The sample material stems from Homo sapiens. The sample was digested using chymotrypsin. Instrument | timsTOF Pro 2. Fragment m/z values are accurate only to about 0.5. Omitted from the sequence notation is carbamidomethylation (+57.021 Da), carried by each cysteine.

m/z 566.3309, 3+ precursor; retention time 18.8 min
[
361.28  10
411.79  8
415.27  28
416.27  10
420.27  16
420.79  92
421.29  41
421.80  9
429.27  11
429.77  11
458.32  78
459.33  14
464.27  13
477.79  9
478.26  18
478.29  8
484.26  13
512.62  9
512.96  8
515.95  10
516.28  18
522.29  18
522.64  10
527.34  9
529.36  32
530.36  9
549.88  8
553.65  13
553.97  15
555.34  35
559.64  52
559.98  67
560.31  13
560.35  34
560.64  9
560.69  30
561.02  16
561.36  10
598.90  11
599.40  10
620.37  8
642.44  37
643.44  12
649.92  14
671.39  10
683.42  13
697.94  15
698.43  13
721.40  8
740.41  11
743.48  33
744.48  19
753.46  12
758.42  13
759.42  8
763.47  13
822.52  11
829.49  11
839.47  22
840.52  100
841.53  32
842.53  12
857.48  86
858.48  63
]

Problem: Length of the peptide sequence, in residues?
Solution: A total of 16 residues.

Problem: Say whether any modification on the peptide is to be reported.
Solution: No.

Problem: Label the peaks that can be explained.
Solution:
| m/z | ion |
|---|---|
| 361.28 | y3 |
| 411.79 | y8-H2O++ |
| 420.79 | y8++ |
| 429.27 | b8++ |
| 458.32 | y4 |
| 459.33 | y4 13C |
| 477.79 | b9++ |
| 529.36 | y5 |
| 530.36 | y5 13C |
| 560.35 | parent-H2O+++ |
| 620.37 | b12++ |
| 642.44 | y6 |
| 643.44 | y6 13C |
| 697.94 | y13++ |
| 740.41 | b7-H2O |
| 743.48 | y7 |
| 744.48 | y7 13C |
| 758.42 | b7 |
| 759.42 | b7 13C |
| 840.52 | y8 |
| 841.53 | y8 13C |
| 857.48 | b8 |

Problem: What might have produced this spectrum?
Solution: SSKPKETVPTLAPKTL 99%

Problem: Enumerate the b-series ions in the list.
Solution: b7, b8, b9 and b12.

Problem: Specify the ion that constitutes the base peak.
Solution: m/z 840.52 is due to y8, that is, the last 8 residues (PTLAPKTL), charge 1+.

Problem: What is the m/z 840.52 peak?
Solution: What appears at m/z 840.52 is y8, namely the last 8 residues (PTLAPKTL), charge 1+.

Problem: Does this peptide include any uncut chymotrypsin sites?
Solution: 1, located after L11.